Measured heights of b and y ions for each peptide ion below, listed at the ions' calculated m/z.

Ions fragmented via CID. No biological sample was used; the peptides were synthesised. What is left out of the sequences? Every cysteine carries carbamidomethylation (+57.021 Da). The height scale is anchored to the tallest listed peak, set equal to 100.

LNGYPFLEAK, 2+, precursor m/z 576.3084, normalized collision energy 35
1038.526 3 "y9+"
1005.504 1 "b9+"
934.467 3 "b8+"
924.483 38 "y8+"
867.461 6 "y7+"
805.424 1 "b7+"
704.398 100 "y6+"
692.340 1 "b6+"
607.345 2 "y5+"
545.272 1 "b5+"
519.766 3 "y9++"
462.745 1 "y8++"
460.277 1 "y4+"
448.219 16 "b4+"
434.234 1 "y7++"
352.703 1 "y6++"
347.193 2 "y3+"
285.156 3 "b3+"
228.134 9 "b2+"
218.150 3 "y2+"

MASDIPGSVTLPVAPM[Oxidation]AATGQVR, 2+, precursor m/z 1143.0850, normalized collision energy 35
1826.903 1 "b19+"
1767.942 11 "y18+"
1725.855 1 "b18+"
1670.889 1 "y17+"
1654.818 1 "b17+"
1613.868 1 "y16+"
1583.781 1 "b16+"
1526.836 3 "y15+"
1427.767 16 "y14+"
1339.693 9 "b14+"
1326.720 10 "y13+"
1268.656 6 "b13+"
1213.636 100 "y12+"
1169.587 1 "b12+"
1116.583 2 "y11+"
1077.565 1 "y22++"
1072.534 42 "b11+"
1017.515 17 "y10+"
959.450 8 "b10+"
946.477 24 "y9+"
884.475 49 "y18++"
858.403 5 "b9+"
849.425 1 "y8+"
835.948 1 "y17++"
807.438 1 "y16++"
763.922 1 "y15++"
759.334 1 "b8+"
714.387 2 "y14++"
702.389 1 "y7+"
672.302 1 "b7+"
631.352 1 "y6+"
615.281 1 "b6+"
607.322 1 "y12++"
560.315 1 "y5+"
518.228 3 "b5+"
459.267 1 "y4+"
405.144 1 "b4+"

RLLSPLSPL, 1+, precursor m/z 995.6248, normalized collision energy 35
864.530 100 "b8+"
839.524 2 "y8+"
767.477 57 "b7+"
726.440 1 "y7+"
680.445 26 "b6+"
613.356 3 "y6+"
567.361 5 "b5+"
526.324 15 "y5+"
470.309 21 "b4+"
429.271 1 "y4+"
383.277 11 "b3+"
316.187 3 "y3+"

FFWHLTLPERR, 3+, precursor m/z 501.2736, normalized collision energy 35
1171.594 1 "b9+"
945.498 1 "b7+"
884.531 1 "y7+"
832.414 1 "b6+"
771.447 4 "y6+"
731.366 1 "b5+"
677.873 8 "y10++"
670.399 1 "y5+"
664.351 2 "b10++"
618.282 2 "b4+"
604.338 100 "y9++"
586.300 1 "b9++"
557.315 3 "y4+"
521.779 1 "b8++"
511.299 22 "y8++"
481.223 2 "b3+"
473.253 9 "b7++"
460.263 1 "y3+"
442.769 11 "y7++"
416.711 1 "b6++"
386.227 6 "y6++"
366.187 2 "b5++"
335.703 1 "y5++"
331.220 4 "y2+"
295.144 5 "b2+"
279.161 3 "y4++"
175.119 2 "y1+"
166.114 2 "y2++"

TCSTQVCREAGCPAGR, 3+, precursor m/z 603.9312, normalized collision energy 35
1461.669 1 "y13+"
1250.525 1 "b11+"
1193.504 1 "b10+"
1122.467 1 "b9+"
993.424 1 "b8+"
973.463 1 "y9+"
854.869 4 "y15++"
837.323 2 "b7+"
818.337 3 "b15++"
817.362 3 "y8+"
789.827 3 "b14++"
774.854 100 "y14++"
754.308 1 "b13++"
731.338 21 "y13++"
705.782 9 "b12++"
688.320 5 "y7+"
680.814 8 "y12++"
677.292 3 "b6+"
625.766 3 "b11++"
617.282 19 "y6+"
616.785 9 "y11++"
597.255 12 "b10++"
578.224 5 "b5+"
561.737 12 "b9++"
560.261 8 "y5+"
497.216 5 "b8++"
487.235 6 "y9++"
409.185 1 "y8++"
400.230 8 "y4+"
349.118 3 "b3+"
309.145 1 "y6++"
303.178 1 "y3+"
280.634 1 "y5++"
262.086 9 "b2+"
232.140 1 "y2+"
175.119 1 "y1+"

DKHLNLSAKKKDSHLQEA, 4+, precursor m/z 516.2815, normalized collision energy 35
1135.658 1 "b10+"
1055.548 1 "y9+"
1007.563 1 "b9+"
987.032 1 "b17++"
974.042 1 "y17++"
927.453 1 "y8+"
922.510 1 "b16++"
879.468 1 "b8+"
858.481 1 "b15++"
841.465 1 "y15++"
808.431 1 "b7+"
801.939 5 "b14++"
799.358 1 "y7+"
784.923 3 "y14++"
733.410 1 "b13++"
727.902 5 "y13++"
721.399 1 "b6+"
689.894 1 "b12++"
684.331 2 "y6+"
671.360 5 "y12++"
658.357 18 "b17+++"
632.380 1 "b11++"
627.844 5 "y11++"
597.299 1 "y5+"
592.325 2 "y10++"
572.657 21 "b15+++"
568.333 3 "b10++"
561.313 7 "y15+++"
534.962 12 "b14+++"
528.278 1 "y9++"
523.618 1 "y14+++"
494.272 100 "b4+"
485.604 7 "y13+++"
464.230 1 "y8++"
460.265 5 "b12+++"
460.240 5 "y4+"
447.909 2 "y12+++"
440.238 1 "b8++"
404.719 1 "b7++"
400.183 1 "y7++"
395.219 14 "y10+++"
381.188 2 "b3+"
379.224 2 "b10+++"
361.203 2 "b6++"
347.156 4 "y3+"
342.669 1 "y6++"
336.526 1 "b9+++"
304.661 2 "b5++"
299.153 1 "y5++"
270.149 1 "b7+++"
247.640 1 "b4++"
244.129 6 "b2+"
241.138 1 "b6+++"
219.098 2 "y2+"
203.443 1 "b5+++"
191.098 1 "b3++"
165.429 1 "b4+++"

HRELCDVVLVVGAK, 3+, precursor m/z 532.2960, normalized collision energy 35
1221.641 1 "b10+"
1172.671 1 "y11+"
1122.572 1 "b9+"
1059.587 1 "y10+"
1009.488 5 "b8+"
910.420 10 "b7+"
899.556 8 "y9+"
811.352 8 "b6+"
784.529 17 "y8+"
729.411 7 "y13++"
724.888 9 "b13++"
696.325 2 "b5+"
689.369 11 "b12++"
685.461 71 "y7+"
660.858 9 "b11++"
651.360 1 "y12++"
611.324 21 "b10++"
586.392 68 "y6+"
561.790 34 "b9++"
536.294 2 "b4+"
505.248 76 "b8++"
473.308 33 "y5+"
455.714 92 "b7++"
450.282 1 "y9++"
423.210 4 "b3+"
406.179 100 "b6++"
392.768 1 "y8++"
374.240 14 "y4+"
348.666 13 "b5++"
343.234 5 "y7++"
294.167 4 "b2+"
293.700 4 "y6++"
275.171 6 "y3+"
268.651 3 "b4++"
237.158 1 "y5++"
218.150 1 "y2+"
212.109 1 "b3++"

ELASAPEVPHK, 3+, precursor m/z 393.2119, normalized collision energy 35
935.495 1 "y9+"
894.457 1 "b9+"
864.457 1 "y8+"
797.404 1 "b8+"
777.425 1 "y7+"
706.388 2 "y6+"
698.336 1 "b7+"
609.336 3 "y5+"
569.293 1 "b6+"
524.793 1 "y10++"
516.261 1 "b10++"
480.293 2 "y4+"
472.240 1 "b5+"
468.251 93 "y9++"
432.732 100 "y8++"
401.203 1 "b4+"
381.224 81 "y3+"
353.698 40 "y6++"
314.171 1 "b3+"
305.171 1 "y5++"
284.172 1 "y2+"
243.134 1 "b2+"
240.650 4 "y4++"
191.116 1 "y3++"
147.113 1 "y1+"
142.589 1 "y2++"

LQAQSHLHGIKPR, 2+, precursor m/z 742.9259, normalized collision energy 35
1310.733 2 "b12+"
1243.702 7 "y11+"
1213.680 19 "b11+"
1172.665 6 "y10+"
1085.585 24 "b10+"
1044.606 24 "y9+"
972.501 22 "b9+"
957.574 23 "y8+"
915.480 35 "b8+"
820.515 41 "y7+"
778.421 43 "b7+"
707.431 100 "y6+"
665.337 27 "b6+"
607.344 5 "b11++"
586.836 6 "y10++"
570.372 85 "y5+"
528.278 4 "b5+"
522.807 3 "y9++"
513.351 15 "y4+"
486.754 3 "b9++"
479.291 8 "y8++"
458.243 3 "b8++"
441.246 5 "b4+"
400.267 67 "y3+"
354.219 4 "y6++"
333.172 1 "b6++"
313.187 7 "b3+"
272.172 39 "y2+"
242.150 16 "b2+"

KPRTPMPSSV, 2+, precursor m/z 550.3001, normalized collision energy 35
982.514 1 "b9+"
971.498 45 "y9+"
895.482 4 "b8+"
874.445 9 "y8+"
808.450 1 "b7+"
718.344 5 "y7+"
711.397 100 "b6+"
617.296 6 "y6+"
580.357 1 "b5+"
520.244 4 "y5+"
491.761 73 "b9++"
486.253 13 "y9++"
483.304 18 "b4+"
448.245 38 "b8++"
404.729 19 "b7++"
389.203 65 "y4+"
382.256 4 "b3+"
356.202 2 "b6++"
292.150 3 "y3+"
226.155 4 "b2+"
205.118 7 "y2+"

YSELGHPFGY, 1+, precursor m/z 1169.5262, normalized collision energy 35
1006.463 5 "y9+"
988.452 26 "b9+"
931.431 27 "b8+"
919.431 5 "y8+"
790.388 14 "y7+"
784.362 4 "b7+"
687.310 100 "b6+"
677.304 9 "y6+"
620.283 4 "y5+"
550.251 1 "b5+"
493.229 1 "b4+"
483.224 13 "y4+"
386.171 1 "y3+"
380.145 1 "b3+"

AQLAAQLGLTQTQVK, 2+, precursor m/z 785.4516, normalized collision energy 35
1423.790 11 "b14+"
1370.800 6 "y13+"
1324.722 10 "b13+"
1257.716 15 "y12+"
1196.663 9 "b12+"
1186.679 24 "y11+"
1115.642 23 "y10+"
1095.616 15 "b11+"
987.583 27 "y9+"
967.557 15 "b10+"
874.499 100 "y8+"
866.509 22 "b9+"
817.478 19 "y7+"
753.425 12 "b8+"
704.394 35 "y6+"
696.404 48 "b7+"
685.904 10 "y13++"
629.362 1 "y12++"
603.346 20 "y5+"
593.843 1 "y11++"
583.320 11 "b6+"
558.325 1 "y10++"
494.295 1 "y9++"
475.287 21 "y4+"
455.261 7 "b5+"
409.243 1 "y7++"
384.224 7 "b4+"
374.240 4 "y3+"
313.187 6 "b3+"
246.181 2 "y2+"

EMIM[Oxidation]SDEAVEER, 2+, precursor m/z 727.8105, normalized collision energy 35
1325.571 1 "y11+"
1280.502 3 "b11+"
1194.531 9 "y10+"
1151.459 7 "b10+"
1081.447 44 "y9+"
1022.417 24 "b9+"
934.411 86 "y8+"
923.349 7 "b8+"
852.311 4 "b7+"
847.379 25 "y7+"
732.352 3 "y6+"
663.289 7 "y11++"
608.242 3 "b5+"
603.310 31 "y5+"
597.769 72 "y10++"
541.227 30 "y9++"
532.273 42 "y4+"
521.210 7 "b4+"
433.204 100 "y3+"
424.193 1 "y7++"
374.174 5 "b3+"
366.680 1 "y6++"
304.162 21 "y2+"
261.090 7 "b2+"

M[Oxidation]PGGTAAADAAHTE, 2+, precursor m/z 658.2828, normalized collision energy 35
1168.523 10 "y13+"
1168.505 10 "b13+"
1071.470 50 "y12+"
1067.458 8 "b12+"
1014.449 28 "y11+"
957.427 20 "y10+"
930.399 18 "b11+"
859.361 5 "b10+"
856.380 53 "y9+"
788.324 25 "b9+"
785.342 65 "y8+"
714.305 56 "y7+"
673.297 7 "b8+"
643.268 39 "y6+"
602.260 14 "b7+"
584.765 100 "y13++"
584.756 100 "b13++"
536.239 5 "y12++"
534.232 43 "b12++"
531.223 17 "b6+"
528.241 41 "y5+"
460.186 14 "b5+"
457.204 10 "y4+"
428.693 3 "y9++"
393.175 1 "y8++"
386.167 26 "y3+"
359.138 7 "b4+"
302.117 8 "b3+"
249.108 8 "y2+"
245.095 21 "b2+"